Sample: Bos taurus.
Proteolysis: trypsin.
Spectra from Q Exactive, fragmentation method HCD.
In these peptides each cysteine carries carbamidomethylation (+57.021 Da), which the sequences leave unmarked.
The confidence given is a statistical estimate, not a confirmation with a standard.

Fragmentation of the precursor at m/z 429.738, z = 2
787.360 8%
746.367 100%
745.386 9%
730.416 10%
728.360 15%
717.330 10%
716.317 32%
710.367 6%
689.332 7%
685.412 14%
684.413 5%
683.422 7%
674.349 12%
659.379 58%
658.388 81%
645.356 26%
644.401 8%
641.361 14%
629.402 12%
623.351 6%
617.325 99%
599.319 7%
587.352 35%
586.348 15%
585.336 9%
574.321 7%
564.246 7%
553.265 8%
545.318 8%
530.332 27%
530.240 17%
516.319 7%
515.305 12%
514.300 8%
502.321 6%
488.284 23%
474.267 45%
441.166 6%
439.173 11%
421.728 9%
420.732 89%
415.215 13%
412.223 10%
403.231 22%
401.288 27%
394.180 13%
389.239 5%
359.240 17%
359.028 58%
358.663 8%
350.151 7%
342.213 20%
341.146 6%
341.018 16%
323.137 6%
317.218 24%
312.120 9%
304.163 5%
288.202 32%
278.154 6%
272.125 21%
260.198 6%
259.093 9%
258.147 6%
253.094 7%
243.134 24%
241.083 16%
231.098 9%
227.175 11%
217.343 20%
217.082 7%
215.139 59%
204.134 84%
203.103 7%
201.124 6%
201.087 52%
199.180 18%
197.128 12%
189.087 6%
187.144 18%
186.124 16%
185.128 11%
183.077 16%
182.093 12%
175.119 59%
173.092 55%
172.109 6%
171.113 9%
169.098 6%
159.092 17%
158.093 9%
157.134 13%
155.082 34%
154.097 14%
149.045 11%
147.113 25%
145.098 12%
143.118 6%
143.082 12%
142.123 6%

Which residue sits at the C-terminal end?
Arginine (R).

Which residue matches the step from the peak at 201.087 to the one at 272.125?
The spacing of 71.038 matches alanine (A), whose residue mass is 71.037.

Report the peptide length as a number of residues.
8 residues in total.

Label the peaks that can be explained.
158.09 [y1-NH3] | 173.09 [a2] | 175.12 [y1] | 183.08 [b2-H2O] | 201.09 [b2] | 272.13 [b3] | 304.16 [y2] | 403.23 [y3] | 420.73 [parent-H2O++] | 474.27 [y4] | 587.35 [y5] | 641.36 [y6-NH3] | 658.39 [y6]

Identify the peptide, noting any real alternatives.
{"AEALAVER": "almost certain, 99%"}